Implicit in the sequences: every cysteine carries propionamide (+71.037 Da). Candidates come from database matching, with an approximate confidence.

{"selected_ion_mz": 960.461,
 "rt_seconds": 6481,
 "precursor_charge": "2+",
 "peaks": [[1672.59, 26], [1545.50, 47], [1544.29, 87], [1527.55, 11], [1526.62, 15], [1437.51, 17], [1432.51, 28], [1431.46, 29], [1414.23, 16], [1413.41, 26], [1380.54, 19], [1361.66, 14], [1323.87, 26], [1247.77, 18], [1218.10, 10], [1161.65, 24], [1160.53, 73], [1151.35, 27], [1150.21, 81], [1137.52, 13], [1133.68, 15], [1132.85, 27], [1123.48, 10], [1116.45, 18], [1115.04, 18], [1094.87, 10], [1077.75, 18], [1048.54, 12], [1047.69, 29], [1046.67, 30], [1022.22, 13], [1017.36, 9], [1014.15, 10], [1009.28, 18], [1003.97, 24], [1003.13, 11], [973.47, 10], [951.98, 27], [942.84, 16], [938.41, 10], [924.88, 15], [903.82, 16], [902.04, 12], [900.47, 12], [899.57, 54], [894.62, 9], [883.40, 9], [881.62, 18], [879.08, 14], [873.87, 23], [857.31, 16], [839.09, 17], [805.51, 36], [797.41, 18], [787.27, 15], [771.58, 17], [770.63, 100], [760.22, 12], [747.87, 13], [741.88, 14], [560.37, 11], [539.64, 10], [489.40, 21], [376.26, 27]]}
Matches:
  FYDGGGYNFEPLAIQTK, probability 0.99
Modifications: none | Elemental formula: C90H126N20O27 | Calculated monoisotopic mass: 1918.9101 Da | Matched intensity: 50% | Cleavages seen: 13 of 16 | Species: Eubacterium maltosivorans | Measured neutral mass: 1918.907 Da | Residues whose order the peaks leave open: F1-Y2, P11-L12, T16-K17
Explained peaks:
  376.26 y3
  489.40 y4
  560.37 y5
  747.87 y14++
  760.22 b7
  770.63 y7
  771.58 y7 isotope
  805.51 y15++
  857.31 b8-NH3
  899.57 y8
  900.47 y8 isotope
  1046.67 y9
  1150.21 b10
  1151.35 b10 isotope
  1160.53 y10
  1161.65 y10 isotope
  1323.87 y11
  1380.54 y12
  1431.46 b13
  1432.51 b13 isotope
  1437.51 y13
  1526.62 b14-H2O
  1527.55 b14-H2O isotope
  1672.59 b15

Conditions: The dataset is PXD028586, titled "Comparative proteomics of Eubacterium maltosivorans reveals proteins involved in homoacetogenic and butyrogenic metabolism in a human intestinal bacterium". Taxonomy: Eubacterium maltosivorans. Cells harvested at late exponential phase; in-stage-tip preparation with DTT reduction, acrylamide alkylation, on-tip trypsin digestion on C18 membranes; nanoLC-MS/MS on an LTQ-Orbitrap XL. The peptides come from proteins digested with trypsin. Fragmentation type: CID. The fragment scans are low resolution (about ±0.5 m/z).